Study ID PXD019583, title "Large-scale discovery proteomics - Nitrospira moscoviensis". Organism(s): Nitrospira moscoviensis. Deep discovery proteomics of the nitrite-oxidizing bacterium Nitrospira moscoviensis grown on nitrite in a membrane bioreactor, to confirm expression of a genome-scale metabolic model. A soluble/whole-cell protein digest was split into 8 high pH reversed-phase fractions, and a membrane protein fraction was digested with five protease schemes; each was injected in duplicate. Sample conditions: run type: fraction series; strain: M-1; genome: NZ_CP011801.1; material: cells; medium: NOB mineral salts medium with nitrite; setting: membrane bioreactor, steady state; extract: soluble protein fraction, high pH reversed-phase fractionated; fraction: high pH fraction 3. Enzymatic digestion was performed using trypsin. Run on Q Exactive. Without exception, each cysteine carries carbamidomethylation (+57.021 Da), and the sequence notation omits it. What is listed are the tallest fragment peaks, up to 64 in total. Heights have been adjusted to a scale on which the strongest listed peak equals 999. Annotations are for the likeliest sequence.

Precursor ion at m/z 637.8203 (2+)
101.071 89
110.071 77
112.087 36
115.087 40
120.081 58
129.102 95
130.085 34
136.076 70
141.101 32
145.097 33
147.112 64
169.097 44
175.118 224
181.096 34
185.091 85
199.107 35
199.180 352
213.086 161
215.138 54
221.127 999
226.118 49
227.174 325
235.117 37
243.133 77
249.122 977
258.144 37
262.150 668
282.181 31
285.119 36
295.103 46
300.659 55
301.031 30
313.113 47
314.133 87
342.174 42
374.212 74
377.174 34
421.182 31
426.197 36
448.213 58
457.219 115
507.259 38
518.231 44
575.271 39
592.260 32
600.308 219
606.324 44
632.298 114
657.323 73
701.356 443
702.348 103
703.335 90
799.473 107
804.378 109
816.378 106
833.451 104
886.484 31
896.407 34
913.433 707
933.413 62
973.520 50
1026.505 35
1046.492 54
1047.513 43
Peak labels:
- Q immonium, 101.071
- R-NH3 immonium, 112.087
- F immonium, 120.081
- y1, 175.118
- TP-H2O internal, 181.096
- PD-CO internal, 185.091
- TP internal, 199.107
- PD internal, 213.086
- a2, 221.127
- b2, 249.122
- y5++, 300.659
- PDT internal, 314.133
- y6-H2O++, 342.174
- y3, 374.212
- PEAQ internal, 426.197
- y8-H2O++, 448.213
- y8++, 457.219
- y5, 600.308
- b6-H2O, 657.323
- y6, 701.356
- y7, 816.378
- y8-NH3, 896.407
- y8, 913.433
- y9, 1026.505
Top candidate: TFIPDTPEAQR - 0.99
PTMs: none
Theoretical neutral mass: 1273.6303 Da
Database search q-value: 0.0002
Protein: Transcriptional regulator, NifA subfamily, Fis Family (NITMOv2_4005, A0A0K2GHP8)
Location: 394-404